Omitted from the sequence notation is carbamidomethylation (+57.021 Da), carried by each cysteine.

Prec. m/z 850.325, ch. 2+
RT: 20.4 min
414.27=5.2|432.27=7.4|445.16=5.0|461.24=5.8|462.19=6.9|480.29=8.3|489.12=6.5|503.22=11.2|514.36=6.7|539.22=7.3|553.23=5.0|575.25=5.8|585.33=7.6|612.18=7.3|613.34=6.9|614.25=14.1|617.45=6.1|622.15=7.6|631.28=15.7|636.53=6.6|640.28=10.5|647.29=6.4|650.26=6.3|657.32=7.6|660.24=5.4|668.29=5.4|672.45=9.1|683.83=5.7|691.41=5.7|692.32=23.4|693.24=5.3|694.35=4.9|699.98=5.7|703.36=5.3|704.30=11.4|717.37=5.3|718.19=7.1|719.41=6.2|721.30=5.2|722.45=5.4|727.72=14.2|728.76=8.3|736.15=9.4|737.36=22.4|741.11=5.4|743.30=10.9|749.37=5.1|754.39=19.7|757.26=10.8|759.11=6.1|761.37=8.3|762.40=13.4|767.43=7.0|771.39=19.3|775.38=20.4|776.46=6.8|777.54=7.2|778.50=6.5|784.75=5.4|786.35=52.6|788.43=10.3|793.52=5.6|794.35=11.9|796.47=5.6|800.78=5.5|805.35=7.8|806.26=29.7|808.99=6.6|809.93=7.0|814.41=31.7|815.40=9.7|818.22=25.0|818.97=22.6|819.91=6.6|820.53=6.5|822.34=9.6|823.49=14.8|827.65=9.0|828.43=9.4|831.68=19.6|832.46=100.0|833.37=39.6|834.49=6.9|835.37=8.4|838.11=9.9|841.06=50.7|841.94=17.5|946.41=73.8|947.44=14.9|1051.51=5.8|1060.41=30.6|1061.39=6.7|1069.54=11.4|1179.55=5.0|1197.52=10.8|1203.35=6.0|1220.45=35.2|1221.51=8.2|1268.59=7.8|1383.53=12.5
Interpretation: SASAYCNPSMQAEM(ox)H
Confidence: high, 90%
Modified residues: oxidation on M14
Theoretical neutral mass: 1698.6436 Da
Explained intensity: 37%
Measured neutral mass: 1698.635 Da
Specificity: one end was not made by the enzyme
Stretches of unproven order: S1-A2, P8-S9, E13-H15
Fragment assignments: 432.27 = y3, 503.22 = y4, 631.28 = y5, 762.40 = y6, 946.41 = y8, 1060.41 = y9, 1220.45 = y10, 1383.53 = y11, 692.32 = y11^2+, 727.72 = y12^2+, 771.39 = y13^2+, 480.29 = b5, 640.28 = b6, 754.39 = b7, 1069.54 = b10, 1197.52 = b11, 1268.59 = b12, 414.27 = y3-H2O, 614.25 = y5-NH3, 462.19 = b5-H2O, 737.36 = b7-NH3, 1051.51 = b10-H2O, 1179.55 = b11-H2O, 612.18 = a6, 841.06 = prec-H2O^2+, 947.44 = y8 isotope, 1061.39 = y9 isotope, 1221.51 = y10 isotope

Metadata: Recorded for this sample: run type: standard; material: synthetic tryptic peptide pool. Instrument used: Orbitrap Fusion ETD. Fragmentation used: CID. Fragment tolerance: 0.5 m/z. Source: synthetic peptides.